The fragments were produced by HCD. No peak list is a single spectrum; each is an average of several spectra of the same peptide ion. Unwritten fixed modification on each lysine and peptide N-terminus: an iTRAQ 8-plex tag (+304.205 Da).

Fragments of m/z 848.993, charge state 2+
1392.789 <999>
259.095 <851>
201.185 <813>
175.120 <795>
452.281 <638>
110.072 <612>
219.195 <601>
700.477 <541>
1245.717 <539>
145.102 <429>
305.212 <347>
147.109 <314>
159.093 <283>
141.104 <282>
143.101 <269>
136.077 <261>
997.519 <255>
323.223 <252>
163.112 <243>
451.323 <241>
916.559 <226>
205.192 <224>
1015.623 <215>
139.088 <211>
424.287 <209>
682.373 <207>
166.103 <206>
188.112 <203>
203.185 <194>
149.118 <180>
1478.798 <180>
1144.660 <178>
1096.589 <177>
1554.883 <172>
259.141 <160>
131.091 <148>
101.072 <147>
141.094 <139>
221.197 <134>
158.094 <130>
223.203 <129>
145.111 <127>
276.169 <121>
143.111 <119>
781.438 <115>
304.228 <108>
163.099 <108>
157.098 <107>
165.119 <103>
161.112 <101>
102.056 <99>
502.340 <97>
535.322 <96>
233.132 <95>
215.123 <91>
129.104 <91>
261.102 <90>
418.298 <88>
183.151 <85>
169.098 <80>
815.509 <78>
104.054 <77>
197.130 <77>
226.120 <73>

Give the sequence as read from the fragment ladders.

The precursor, m/z 848.993 with charge state 2+, has neutral mass 1695.971 Da.

y ladder, read from the C-terminal end, beginning with water plus a proton (19.018):
y1 175.120: +156.102 = R
y2 276.169: +101.049 = T
y4 502.340: +226.171 = perhaps L/I + L/I
y6 700.477: +198.137 = perhaps V + V
y7 815.509: +115.032 = D
y8 916.559: +101.050 = T
y9 1015.623: +99.064 = V
y10 1144.660: +129.037 = E
y11 1245.717: +101.057 = T
From the last y ion to the intact peptide (MH+): 451.26 = F with the terminal +304.21

b ladder as read from the N-terminus, with a proton (1.007) as the base:
b1 452.281: +451.274 = F with the terminal +304.21
b3 682.373: +230.092 = perhaps E + T, or M + V (order unknown)
b4 781.438: +99.065 = V
b6 997.519: +216.081 = perhaps C + L/I, or D + T, or E + S (order unknown)
b7 1096.589: +99.070 = V

From b 1096.589, y 502.340 and the neutral mass: 99.06 = V

Combined: FTEVTDVV{226.171}TR. These steps give only the mass of each gap.

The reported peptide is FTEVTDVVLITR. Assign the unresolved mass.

226.171 = LI (calculated 226.168)
Its calculated mass is 1695.971 Da, and the precursor gives 1695.971.

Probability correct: 99%
Interpreted peaks: {"y1": 175.120, "y2": 276.169, "y4": 502.340, "y6": 700.477, "y7": 815.509, "y8": 916.559, "y9": 1015.623, "y10": 1144.660, "y11": 1245.717, "b1": 452.281, "b3": 682.373, "b4": 781.438, "b6": 997.519, "b7": 1096.589, "y1-NH3": 158.094, "y2-NH3": 259.141, "b2-H2O": 535.322, "a1": 424.287, "imm. E": 102.056, "intact tag": 305.212}